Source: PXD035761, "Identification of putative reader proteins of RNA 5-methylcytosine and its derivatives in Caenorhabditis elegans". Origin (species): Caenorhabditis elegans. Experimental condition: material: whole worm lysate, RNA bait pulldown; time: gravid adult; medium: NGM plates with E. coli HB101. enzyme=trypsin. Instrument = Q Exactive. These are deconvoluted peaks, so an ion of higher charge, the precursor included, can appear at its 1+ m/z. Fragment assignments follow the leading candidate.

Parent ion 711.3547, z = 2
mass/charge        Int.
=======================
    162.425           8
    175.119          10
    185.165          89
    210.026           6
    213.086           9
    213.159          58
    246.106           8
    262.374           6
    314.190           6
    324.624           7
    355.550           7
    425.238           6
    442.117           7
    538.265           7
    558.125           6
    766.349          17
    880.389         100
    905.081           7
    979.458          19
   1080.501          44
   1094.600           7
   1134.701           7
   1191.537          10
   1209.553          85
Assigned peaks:
- 175.119: y1 +R
- 538.265: y4 +FSE
- 766.349: y6 +NN
- 880.389: y7 +N
- 979.458: y8 +V
- 1080.501: y9 +T
- 1209.553: y10 +E
- 213.159: b2 +LV
- 1191.537: y10-H2O
- 425.238: b4-H2O
- 185.165: a2
Possible identities:
#1 LVETVNNNFSER (almost certain)
Modified residues: none | Elemental formula: C60H96N18O22 | Calculated monoisotopic mass: 1420.6947 Da | Mass error: +0.1 ppm | Intensity explained: 83% | Backbone bonds with an ion: 7 of 11 | Source protein: Large ribosomal subunit protein eL8 (rpl-7A, Q966C6) | Protein's organism: Caenorhabditis elegans | Stretches of unproven order: L1-V2, F9-E11